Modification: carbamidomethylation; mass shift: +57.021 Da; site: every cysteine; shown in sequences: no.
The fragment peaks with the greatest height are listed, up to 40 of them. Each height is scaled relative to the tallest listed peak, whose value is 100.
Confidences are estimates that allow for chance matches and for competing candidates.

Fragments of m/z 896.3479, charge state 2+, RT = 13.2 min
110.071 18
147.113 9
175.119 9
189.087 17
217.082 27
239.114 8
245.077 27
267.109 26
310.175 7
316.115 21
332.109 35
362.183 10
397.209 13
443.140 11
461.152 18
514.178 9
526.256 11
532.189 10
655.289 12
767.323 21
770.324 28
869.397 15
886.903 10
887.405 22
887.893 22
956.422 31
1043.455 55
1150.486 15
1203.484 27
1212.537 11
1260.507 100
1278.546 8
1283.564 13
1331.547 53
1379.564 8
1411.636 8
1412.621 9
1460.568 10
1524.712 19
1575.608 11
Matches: {"SEDEAGCSSVDEESYK": "almost certain, 99%"}
Modifications: only the fixed ones; Chemical formula: C70H106N18O35S; Matched intensity: 70%; Source protein: Arginine/serine-rich coiled-coil protein 2 (Rsrc2, A2RTL5)
Ions assigned: 147.113 is y1, 189.087 is a2, 217.082 is b2, 245.077 is ED internal, 310.175 is y2, 316.115 is DEA internal, 332.109 is b3, 397.209 is y3, 443.140 is b4-H2O, 461.152 is b4, 514.178 is b5-H2O, 526.256 is y4, 532.189 is b5, 655.289 is y5, 770.324 is y6, 869.397 is y7, 956.422 is y8, 1043.455 is y9, 1203.484 is y10, 1260.507 is y11, 1331.547 is y12, 1460.568 is y13, 1575.608 is y14

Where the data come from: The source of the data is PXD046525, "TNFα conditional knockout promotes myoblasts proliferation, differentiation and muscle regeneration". Sampled organism(s): Mus musculus. Sample details: material: primary myoblasts; genotype: floxed control (Tnf flox); time: 2 days differentiation; extract: nuclear protein fraction. Digestion protease: trypsin. Instrument and fragmentation method: Orbitrap Exploris 480, HCD.